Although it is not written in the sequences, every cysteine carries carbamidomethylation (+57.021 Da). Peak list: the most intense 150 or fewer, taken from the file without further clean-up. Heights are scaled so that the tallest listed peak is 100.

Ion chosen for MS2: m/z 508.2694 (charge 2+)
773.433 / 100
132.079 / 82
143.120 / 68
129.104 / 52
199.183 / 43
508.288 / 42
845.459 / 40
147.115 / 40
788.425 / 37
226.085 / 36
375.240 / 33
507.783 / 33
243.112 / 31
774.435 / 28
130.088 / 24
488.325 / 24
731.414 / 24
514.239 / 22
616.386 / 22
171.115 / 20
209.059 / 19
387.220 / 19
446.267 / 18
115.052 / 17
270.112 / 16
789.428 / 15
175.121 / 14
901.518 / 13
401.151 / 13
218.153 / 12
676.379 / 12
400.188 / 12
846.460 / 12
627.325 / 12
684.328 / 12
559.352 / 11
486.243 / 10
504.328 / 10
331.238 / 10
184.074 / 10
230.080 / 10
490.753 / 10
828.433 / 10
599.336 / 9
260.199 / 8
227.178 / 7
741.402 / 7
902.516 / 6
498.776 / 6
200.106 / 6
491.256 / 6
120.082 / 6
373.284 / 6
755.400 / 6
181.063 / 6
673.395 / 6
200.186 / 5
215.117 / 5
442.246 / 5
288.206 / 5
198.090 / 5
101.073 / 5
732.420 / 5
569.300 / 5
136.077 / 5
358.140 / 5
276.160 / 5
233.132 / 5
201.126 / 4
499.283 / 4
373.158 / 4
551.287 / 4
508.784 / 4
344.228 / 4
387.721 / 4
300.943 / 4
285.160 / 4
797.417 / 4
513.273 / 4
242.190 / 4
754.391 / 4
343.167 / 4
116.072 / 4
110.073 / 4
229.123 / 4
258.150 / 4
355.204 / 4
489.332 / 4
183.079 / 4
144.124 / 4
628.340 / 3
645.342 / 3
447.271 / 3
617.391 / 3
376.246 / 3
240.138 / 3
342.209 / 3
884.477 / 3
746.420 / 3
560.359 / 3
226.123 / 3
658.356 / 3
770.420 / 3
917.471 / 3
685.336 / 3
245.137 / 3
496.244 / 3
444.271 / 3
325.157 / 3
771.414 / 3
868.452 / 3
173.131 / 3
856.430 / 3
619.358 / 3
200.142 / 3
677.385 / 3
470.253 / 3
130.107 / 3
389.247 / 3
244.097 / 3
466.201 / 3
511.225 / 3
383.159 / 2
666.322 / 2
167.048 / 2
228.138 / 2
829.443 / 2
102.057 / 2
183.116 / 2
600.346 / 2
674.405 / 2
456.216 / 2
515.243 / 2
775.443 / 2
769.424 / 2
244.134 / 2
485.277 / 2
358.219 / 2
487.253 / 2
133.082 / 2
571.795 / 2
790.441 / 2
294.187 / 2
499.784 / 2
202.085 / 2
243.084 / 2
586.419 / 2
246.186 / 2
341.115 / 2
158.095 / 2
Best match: NQPGDMLLK
Chance of being right: 0.90
Modified residues: none
Calculated mass: 1014.5168 Da
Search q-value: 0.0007
Annotated peaks:
immonium Q	101.073
y1-H2O	129.104
y1-NH3	130.088
y1-H2O M+1	130.107
y1	147.115
a2	215.117
b2-NH3	226.085
y2-H2O	242.190
b2	243.112
y2	260.199
int. PGD	270.112
int. MLL	358.219
y3	373.284
y7^2+	387.220
y7^2+ M+1	387.721
int. PGDM	401.151
y8-H2O^2+	442.246
y4	504.328
int. PGDML	514.239
int. PGDML M+1	515.243
y5	619.358
int. PGDMLL	627.325
y6	676.379
y6 M+1	677.385
y7	773.433
y7 M+1	774.435
y7 M+2	775.443
Probable co-eluting peptide: IIDNIGIEK, charge 2, m/z 507.80; its peaks: b2 227.178, y2 276.160, b3 342.209, y3 389.247, y4 446.267, y5 559.352, y6 673.395, y7 788.425

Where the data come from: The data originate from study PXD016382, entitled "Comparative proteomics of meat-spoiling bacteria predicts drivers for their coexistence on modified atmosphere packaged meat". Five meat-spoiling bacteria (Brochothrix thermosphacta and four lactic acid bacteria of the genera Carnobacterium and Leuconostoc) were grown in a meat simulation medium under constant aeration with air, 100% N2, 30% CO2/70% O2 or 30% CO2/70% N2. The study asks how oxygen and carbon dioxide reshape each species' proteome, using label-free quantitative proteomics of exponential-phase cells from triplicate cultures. Recorded for this sample: material: bacterial cells; medium: meat simulation medium; time: exponential growth phase. The enzyme used for digestion was trypsin. Peptides were fragmented with HCD and the spectra were recorded on Q Exactive HF-X.